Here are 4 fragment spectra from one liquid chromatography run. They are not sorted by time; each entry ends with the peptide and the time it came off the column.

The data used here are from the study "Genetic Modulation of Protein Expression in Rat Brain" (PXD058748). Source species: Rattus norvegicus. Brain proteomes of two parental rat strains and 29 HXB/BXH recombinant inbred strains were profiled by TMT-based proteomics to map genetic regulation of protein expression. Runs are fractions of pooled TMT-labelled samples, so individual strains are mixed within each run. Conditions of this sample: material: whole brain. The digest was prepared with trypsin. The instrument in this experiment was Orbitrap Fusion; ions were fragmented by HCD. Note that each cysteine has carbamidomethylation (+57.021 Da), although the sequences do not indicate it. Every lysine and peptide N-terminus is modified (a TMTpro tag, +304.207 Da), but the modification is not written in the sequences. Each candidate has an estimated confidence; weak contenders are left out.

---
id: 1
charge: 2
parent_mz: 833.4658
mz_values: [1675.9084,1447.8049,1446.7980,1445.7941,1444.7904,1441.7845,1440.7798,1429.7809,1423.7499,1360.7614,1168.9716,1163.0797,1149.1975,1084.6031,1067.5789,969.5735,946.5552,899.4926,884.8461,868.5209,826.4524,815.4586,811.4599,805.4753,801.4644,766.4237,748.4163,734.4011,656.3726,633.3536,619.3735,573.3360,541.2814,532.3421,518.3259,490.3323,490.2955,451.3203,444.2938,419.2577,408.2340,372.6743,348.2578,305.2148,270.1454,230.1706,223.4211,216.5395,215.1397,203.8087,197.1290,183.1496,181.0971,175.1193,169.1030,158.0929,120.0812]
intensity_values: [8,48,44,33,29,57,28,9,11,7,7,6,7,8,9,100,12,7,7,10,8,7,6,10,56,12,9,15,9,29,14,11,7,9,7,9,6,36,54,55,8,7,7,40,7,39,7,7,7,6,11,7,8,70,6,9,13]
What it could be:
1. NVDTVLM[+15.9949]ELGVR, 99%
Ions assigned: 175.1193 = y1; 444.2938 = y4; 573.3360 = y5; 419.2577 = b1; 518.3259 = b2; 633.3536 = b3; 734.4011 = b4; 946.5552 = b6; 158.0929 = y1-NH3; 656.3726 = y6-CH4SO; 868.5209 = y8-CH4SO; 969.5735 = y9-CH4SO; 1084.6031 = y10-CH4SO; 815.4586 = b5-H2O; 490.3323 = a2; 801.4644 = precursor-CH4SO++; 305.2148 = cleaved tag
tR = 108.5 min

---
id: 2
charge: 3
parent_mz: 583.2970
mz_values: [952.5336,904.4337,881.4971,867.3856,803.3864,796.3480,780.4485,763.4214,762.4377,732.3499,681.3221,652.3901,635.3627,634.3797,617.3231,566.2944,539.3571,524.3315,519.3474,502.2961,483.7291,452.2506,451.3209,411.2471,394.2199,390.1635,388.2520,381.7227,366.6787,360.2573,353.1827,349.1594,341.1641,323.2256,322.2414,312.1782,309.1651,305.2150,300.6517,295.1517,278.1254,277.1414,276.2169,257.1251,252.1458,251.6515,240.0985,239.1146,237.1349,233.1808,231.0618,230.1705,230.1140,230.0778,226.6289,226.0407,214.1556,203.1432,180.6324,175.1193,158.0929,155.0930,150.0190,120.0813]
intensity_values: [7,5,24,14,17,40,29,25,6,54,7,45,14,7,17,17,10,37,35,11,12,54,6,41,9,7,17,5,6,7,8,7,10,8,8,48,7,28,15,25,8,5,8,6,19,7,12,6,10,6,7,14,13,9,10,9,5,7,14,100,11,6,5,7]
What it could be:
1. M[+15.9949]NDDATQQLVHR, 99%
Ions assigned: 175.1193 = y1; 312.1782 = y2; 411.2471 = y3; 524.3315 = y4; 652.3901 = y5; 780.4485 = y6; 881.4971 = y7; 952.5336 = y8; 452.2506 = b1; 566.2944 = b2; 681.3221 = b3; 796.3480 = b4; 867.3856 = b5; 158.0929 = y1-NH3; 295.1517 = y2-NH3; 394.2199 = y3-NH3; 635.3627 = y5-NH3; 763.4214 = y6-NH3; 502.2961 = b2-CH4SO; 617.3231 = b3-CH4SO; 732.3499 = b4-CH4SO; 803.3864 = b5-CH4SO; 904.4337 = b6-CH4SO; 230.0778 = int ND; 230.1140 = int TQ; 231.0618 = int DD; 237.1349 = int VH; 257.1251 = int QQ; 305.2150 = cleaved tag
tR = 43.4 min

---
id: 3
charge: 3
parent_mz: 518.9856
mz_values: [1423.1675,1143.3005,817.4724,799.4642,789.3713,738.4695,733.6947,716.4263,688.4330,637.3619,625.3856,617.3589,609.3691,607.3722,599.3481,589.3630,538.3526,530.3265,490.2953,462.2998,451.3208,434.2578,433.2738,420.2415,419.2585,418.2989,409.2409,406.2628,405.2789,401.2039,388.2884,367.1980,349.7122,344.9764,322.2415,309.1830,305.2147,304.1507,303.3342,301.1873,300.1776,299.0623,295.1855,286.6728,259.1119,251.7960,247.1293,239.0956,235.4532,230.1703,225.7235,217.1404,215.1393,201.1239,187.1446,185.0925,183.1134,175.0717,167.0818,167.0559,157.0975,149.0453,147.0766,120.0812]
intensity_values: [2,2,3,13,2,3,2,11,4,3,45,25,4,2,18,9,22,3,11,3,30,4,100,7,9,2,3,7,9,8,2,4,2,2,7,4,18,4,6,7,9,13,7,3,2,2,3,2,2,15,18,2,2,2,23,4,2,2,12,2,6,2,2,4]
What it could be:
1. QPSVTISSK, 99%
Ions assigned: 451.3208 = y1; 538.3526 = y2; 625.3856 = y3; 738.4695 = y4; 433.2738 = b1; 530.3265 = b2; 617.3589 = b3; 716.4263 = b4; 817.4724 = b5; 607.3722 = y3-H2O; 599.3481 = b3-H2O; 799.4642 = b5-H2O; 405.2789 = a1; 589.3630 = a3; 688.4330 = a4; 147.0766 = int SS-CO; 157.0975 = int PS-CO; 167.0818 = int PS-H2O; 175.0717 = int SS; 183.1134 = int VT-H2O; 185.0925 = int PS; 187.1446 = int TI-CO; 201.1239 = int VT; 215.1393 = int TI; 305.2147 = cleaved tag
tR = 76.6 min

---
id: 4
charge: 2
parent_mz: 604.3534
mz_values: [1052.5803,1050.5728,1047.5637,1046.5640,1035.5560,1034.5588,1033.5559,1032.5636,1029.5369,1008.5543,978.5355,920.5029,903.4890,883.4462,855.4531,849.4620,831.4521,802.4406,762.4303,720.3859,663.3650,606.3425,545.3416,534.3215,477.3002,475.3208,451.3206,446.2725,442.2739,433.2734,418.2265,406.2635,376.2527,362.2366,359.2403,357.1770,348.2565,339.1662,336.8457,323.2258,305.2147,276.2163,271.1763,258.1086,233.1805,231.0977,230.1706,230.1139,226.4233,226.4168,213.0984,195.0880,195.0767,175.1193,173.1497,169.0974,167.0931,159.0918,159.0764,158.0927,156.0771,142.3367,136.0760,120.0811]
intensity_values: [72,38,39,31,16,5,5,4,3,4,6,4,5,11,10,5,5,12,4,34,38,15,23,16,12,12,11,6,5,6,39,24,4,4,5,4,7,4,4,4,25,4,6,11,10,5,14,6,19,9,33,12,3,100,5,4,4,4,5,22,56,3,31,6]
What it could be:
1. TQEVSALR, 99%
Ions assigned: 175.1193 = y1; 359.2403 = y3; 446.2725 = y4; 545.3416 = y5; 802.4406 = y7; 406.2635 = b1; 534.3215 = b2; 663.3650 = b3; 762.4303 = b4; 849.4620 = b5; 920.5029 = b6; 158.0927 = y1-NH3; 271.1763 = y2-NH3; 831.4521 = b5-H2O; 339.1662 = int QEV-H2O; 357.1770 = int QEV; 305.2147 = cleaved tag
tR = 55.3 min